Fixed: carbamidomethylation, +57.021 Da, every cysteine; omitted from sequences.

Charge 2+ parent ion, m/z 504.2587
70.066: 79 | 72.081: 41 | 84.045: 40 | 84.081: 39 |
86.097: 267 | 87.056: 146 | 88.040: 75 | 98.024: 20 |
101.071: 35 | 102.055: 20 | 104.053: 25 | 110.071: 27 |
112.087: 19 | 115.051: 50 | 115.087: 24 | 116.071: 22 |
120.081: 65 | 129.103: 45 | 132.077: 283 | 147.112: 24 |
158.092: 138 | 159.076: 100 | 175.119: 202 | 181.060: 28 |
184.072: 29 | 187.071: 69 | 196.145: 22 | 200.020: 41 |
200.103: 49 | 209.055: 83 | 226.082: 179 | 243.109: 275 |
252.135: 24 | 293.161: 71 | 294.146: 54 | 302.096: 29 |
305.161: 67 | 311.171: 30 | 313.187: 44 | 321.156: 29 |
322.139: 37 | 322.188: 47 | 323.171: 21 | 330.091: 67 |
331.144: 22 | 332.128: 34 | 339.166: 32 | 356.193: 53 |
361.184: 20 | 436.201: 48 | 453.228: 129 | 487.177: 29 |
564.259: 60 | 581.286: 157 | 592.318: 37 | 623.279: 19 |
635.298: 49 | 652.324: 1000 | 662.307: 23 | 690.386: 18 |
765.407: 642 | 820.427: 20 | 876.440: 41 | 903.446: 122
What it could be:
1) NQIAQMFR (very high, 99%)
PTMs: none
Chemical formula: C43H70N14O12S
Calculated monoisotopic mass: 1006.5018 Da
Precursor mass error: +1.0 ppm
Backbone bonds with an ion: 6 of 7
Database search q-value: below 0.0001
Source protein: Protein HflC (hflC, A0AAE6M656)
Residues: 242-249
Neutral mass: 1006.503 Da
Ion assignments:
70.066: 79 [unknown] | 72.081: 41 [unknown] | 84.045: 40 [imm. Q-17] | 84.081: 39 [unknown] |
86.097: 267 [imm. L/I] | 87.056: 146 [a(1)] | 88.040: 75 [unknown] | 98.024: 20 [unknown] |
101.071: 35 [imm. Q] | 102.055: 20 [unknown] | 104.053: 25 [imm. M] | 110.071: 27 [unknown] |
112.087: 19 [imm. R-17] | 115.051: 50 [unknown] | 115.087: 24 [unknown] | 116.071: 22 [unknown] |
120.081: 65 [imm. F] | 129.103: 45 [unknown] | 132.077: 283 [unknown] | 147.112: 24 [unknown] |
158.092: 138 [y(1)-17] | 159.076: 100 [unknown] | 175.119: 202 [y(1)] | 181.060: 28 [unknown] |
184.072: 29 [unknown] | 187.071: 69 [unknown] | 196.145: 22 [unknown] | 200.020: 41 [unknown] |
200.103: 49 [int AQ] | 209.055: 83 [unknown] | 226.082: 179 [b(2)-17] | 243.109: 275 [b(2)] |
252.135: 24 [unknown] | 293.161: 71 [unknown] | 294.146: 54 [unknown] | 302.096: 29 [unknown] |
305.161: 67 [y(2)-17] | 311.171: 30 [unknown] | 313.187: 44 [int QIA] | 321.156: 29 [unknown] |
322.139: 37 [unknown] | 322.188: 47 [y(2)] | 323.171: 21 [unknown] | 330.091: 67 [unknown] |
331.144: 22 [int AQM] | 332.128: 34 [unknown] | 339.166: 32 [b(3)-17] | 356.193: 53 [b(3)] |
361.184: 20 [unknown] | 436.201: 48 [y(3)-17] | 453.228: 129 [y(3)] | 487.177: 29 [unknown] |
564.259: 60 [y(4)-17] | 581.286: 157 [y(4)] | 592.318: 37 [unknown] | 623.279: 19 [unknown] |
635.298: 49 [y(5)-17] | 652.324: 1000 [y(5)] | 662.307: 23 [unknown] | 690.386: 18 [unknown] |
765.407: 642 [y(6)] | 820.427: 20 [unknown] | 876.440: 41 [y(7)-17] | 903.446: 122 [unknown]

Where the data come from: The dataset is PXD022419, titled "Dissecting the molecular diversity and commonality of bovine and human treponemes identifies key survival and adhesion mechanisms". Sample details: organism: Treponema phagedenis; material: cell pellet. Cleaved with trypsin. Acquisition instrument: Q Exactive.